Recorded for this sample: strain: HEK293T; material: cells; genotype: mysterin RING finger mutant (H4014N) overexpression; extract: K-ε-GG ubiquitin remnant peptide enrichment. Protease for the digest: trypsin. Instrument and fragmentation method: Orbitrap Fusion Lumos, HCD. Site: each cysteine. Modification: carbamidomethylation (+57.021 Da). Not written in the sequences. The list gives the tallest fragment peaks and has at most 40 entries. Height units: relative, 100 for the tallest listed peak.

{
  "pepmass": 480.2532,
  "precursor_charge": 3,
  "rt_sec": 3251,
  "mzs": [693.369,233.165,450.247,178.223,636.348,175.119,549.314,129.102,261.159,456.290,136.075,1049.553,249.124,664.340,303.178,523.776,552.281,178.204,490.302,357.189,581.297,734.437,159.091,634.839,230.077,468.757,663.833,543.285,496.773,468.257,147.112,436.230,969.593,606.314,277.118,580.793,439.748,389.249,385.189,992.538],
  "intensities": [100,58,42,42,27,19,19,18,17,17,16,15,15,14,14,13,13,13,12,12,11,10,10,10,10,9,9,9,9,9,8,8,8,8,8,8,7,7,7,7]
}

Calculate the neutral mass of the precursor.
(m/z − 1.00728) × 3 = 1437.738 Da.

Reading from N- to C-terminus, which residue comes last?
Arginine, written R.

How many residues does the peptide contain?
Length: 12 residues.

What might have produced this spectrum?
LFEGGK[GG]GSVFQR
How sure: 0.99
Alternatives: -

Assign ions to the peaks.
y1 175.119; a2 233.165; FE-CO internal 249.124; b2 261.159; FE internal 277.118; y2 303.178; GGK[GG] internal 357.189; y3 450.247; y7²⁺ 468.257; y7²⁺ isotope 468.757; y8²⁺ 496.773; y4 549.314; y10-H2O²⁺ 580.793; y10-NH3²⁺ 581.297; y5 636.348; y6 693.369; y8 992.538; y9 1049.553

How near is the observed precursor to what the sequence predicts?
Calculated m/z 480.2528 implies an error of +0.9 ppm.

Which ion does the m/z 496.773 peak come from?
The signal at m/z 496.773 corresponds to y8²⁺, namely the last 8 residues (GKGSVFQR), charge 2+.